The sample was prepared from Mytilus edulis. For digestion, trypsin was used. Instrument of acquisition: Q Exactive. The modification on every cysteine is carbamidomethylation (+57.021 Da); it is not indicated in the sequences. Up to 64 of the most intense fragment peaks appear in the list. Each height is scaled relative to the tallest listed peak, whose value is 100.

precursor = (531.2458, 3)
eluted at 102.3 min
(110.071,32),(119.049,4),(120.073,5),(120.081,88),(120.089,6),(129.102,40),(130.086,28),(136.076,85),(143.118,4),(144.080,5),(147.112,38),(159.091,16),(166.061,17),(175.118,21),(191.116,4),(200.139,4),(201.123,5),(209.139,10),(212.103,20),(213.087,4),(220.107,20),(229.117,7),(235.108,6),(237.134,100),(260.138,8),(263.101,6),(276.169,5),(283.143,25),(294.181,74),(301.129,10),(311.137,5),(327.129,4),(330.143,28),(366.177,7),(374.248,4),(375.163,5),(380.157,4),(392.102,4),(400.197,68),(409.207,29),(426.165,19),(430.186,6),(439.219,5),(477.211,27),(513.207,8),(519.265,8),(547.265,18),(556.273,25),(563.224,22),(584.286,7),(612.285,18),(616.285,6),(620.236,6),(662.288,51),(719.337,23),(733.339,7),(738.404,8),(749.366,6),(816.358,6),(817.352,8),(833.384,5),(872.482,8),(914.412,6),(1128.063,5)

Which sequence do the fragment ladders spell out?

Taking the precursor at m/z 531.2458 with its charge of 3+, we get a neutral mass of 1590.716 Da.

The y series is read from the C-terminus and starts from water plus a proton (19.018):
y1 147.112: +128.094 = K
y2 294.181: +147.069 = F
y3 409.207: +115.026 = D
y4 556.273: +147.066 = F
y5 719.337: +163.064 = Y
y6 833.384: +114.047 = N
From the last y ion to the intact peptide (MH+): 758.34 = a stretch that the mass alone does not identify

Stepping through the b ions from the N-terminus, beginning from a proton (1.007):
b2 237.134: +236.127 = a gap, perhaps H + V
b3 400.197: +163.063 = Y
b4 547.265: +147.068 = F
b5 662.288: +115.023 = D

Given the precursor mass, the b ion at 662.288 and the y ion at 833.384 break bonds that are 97.06 apart: P

What the steps support is [gap 236.127]YFDPNYFDFK; they leave the rest open.

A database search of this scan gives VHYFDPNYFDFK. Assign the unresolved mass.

236.127 Da is VH, whose residues add up to 236.127.
Its calculated mass is 1590.714 Da, and the precursor gives 1590.716.

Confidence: 0.99
Peak identities:
- Imm-H, 110.071
- Imm-F, 120.081
- y1-H2O, 129.102
- y1-NH3, 130.086
- Imm-Y, 136.076
- y1, 147.112
- a2, 209.139
- internal PN, 212.103
- internal DP, 213.087
- internal FD-CO, 235.108
- b2, 237.134
- internal FD, 263.101
- y2-H2O, 276.169
- internal YF-CO, 283.143
- y2, 294.181
- internal HY, 301.129
- internal YF, 311.137
- internal DPN, 327.129
- internal PNY, 375.163
- b3, 400.197
- y3, 409.207
- internal YFD, 426.165
- b4, 547.265
- y4, 556.273
- internal HYFD, 563.224
- b5, 662.288
- y5, 719.337
- y6-NH3, 816.358
- y6, 833.384